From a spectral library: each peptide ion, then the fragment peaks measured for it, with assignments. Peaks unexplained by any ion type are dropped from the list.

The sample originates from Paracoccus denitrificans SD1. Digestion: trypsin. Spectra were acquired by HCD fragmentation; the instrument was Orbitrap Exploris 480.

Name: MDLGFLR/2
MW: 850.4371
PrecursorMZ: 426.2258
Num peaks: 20
86.097 884 imm(L/I)
88.040 54 imm(D)
104.053 999 imm(M)
112.087 11 imm(R-NH3)
120.081 285 imm(F)
143.118 20 int. LG-CO
171.113 14 int. LG
175.119 166 y(1)
219.080 180 a(2)
247.075 312 b(2)
271.176 36 y(2)-NH3
286.140 11 int. DLG
288.204 35 y(2)
318.181 19 int. LGF
435.271 57 y(3)
475.265 13 y(4)-NH3
492.293 385 y(4)
605.378 427 y(5)
702.395 18 y(6)-H2O
720.405 372 y(6)
How sure: 99%

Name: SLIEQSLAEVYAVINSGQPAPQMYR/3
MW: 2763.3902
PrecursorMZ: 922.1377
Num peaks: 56
201.087 14 int. AE
201.123 152 b(2)
202.082 58 int. NS
226.119 28 int. QP
228.135 64 int. IN
235.108 28 int. YA
240.097 12 int. EQ-H2O
243.133 54 int. IE
258.108 13 int. EQ
259.104 15 int. NSG
273.119 31 int. SGQ
300.155 34 int. AEV
314.207 85 b(3)
315.168 16 int. INS
334.177 35 int. VYA
338.181 50 y(2)
347.670 115 y(5)^2
371.194 32 int. IEQ
383.188 14 y(6)^2
387.161 64 int. NSGQ
425.241 13 b(4)-H2O
431.714 88 y(7)^2
443.248 60 b(4)
463.220 16 int. AEVY
469.221 41 y(3)
553.296 15 b(5)-H2O
571.309 43 b(5)
640.329 35 b(6)-H2O
658.334 13 b(6)
677.308 31 y(5)-NH3
694.333 350 y(5)
753.414 23 b(7)-H2O
765.367 38 y(6)
824.448 32 b(8)-H2O
825.437 27 b(8)-NH3
842.456 41 b(8)
845.402 40 y(7)-NH3
862.423 999 y(7)
953.487 25 b(9)-H2O
971.506 112 b(9)
990.477 71 y(8)
1047.502 189 y(9)
1052.554 30 b(10)-H2O
1070.574 123 b(10)
1134.536 143 y(10)
1231.555 57 y(11)-NH3
1233.635 46 b(11)
1248.580 271 y(11)
1304.670 71 b(12)
1343.663 13 y(12)-H2O
1344.643 42 y(12)-NH3
1361.660 110 y(12)
1403.746 12 b(13)
1460.725 41 y(13)
1531.772 34 y(14)
1694.837 25 y(15)
How sure: 99%

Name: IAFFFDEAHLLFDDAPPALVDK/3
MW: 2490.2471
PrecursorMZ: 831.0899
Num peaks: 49
185.128 719 b(2)
187.071 101 int. DA
191.118 57 int. AF-CO
213.159 24 int. LV
219.113 65 int. AF
244.131 24 y(2)-H2O
251.149 30 int. HL
262.140 209 y(2)
263.103 24 int. FD
266.150 126 int. APP
267.149 402 int. FF-CO
284.196 23 int. ALV
295.144 159 int. FF
332.197 333 b(3)
361.207 174 y(3)
366.180 65 int. AFF
370.221 199 y(7)^2
378.127 52 int. FDD
379.234 120 int. PPAL
410.172 24 int. FFD
453.171 32 int. DEAH
474.289 102 y(4)
478.300 66 int. PPALV
496.273 25 int. PALVD
539.751 29 b(9)^2
545.324 46 y(5)
593.327 154 int. PPALVD
596.292 29 b(10)^2
642.384 253 y(6)
721.421 65 y(7)-H2O
739.434 999 y(7)
775.909 67 y(14)^2
776.418 99 y(14)^2 iso1
810.473 342 y(8)
875.952 50 y(16)^2
925.498 179 y(9)
933.465 125 y(17)^2
941.439 29 b(8)
1007.005 234 y(18)^2
1040.526 258 y(10)
1072.031 24 y(19)-NH3^2
1078.505 87 b(9)
1080.536 239 y(19)^2
1154.071 198 y(20)^2
1187.593 361 y(11)
1191.580 103 b(10)
1300.678 312 y(12)
1304.668 79 b(11)
1413.768 122 y(13)
How sure: 99%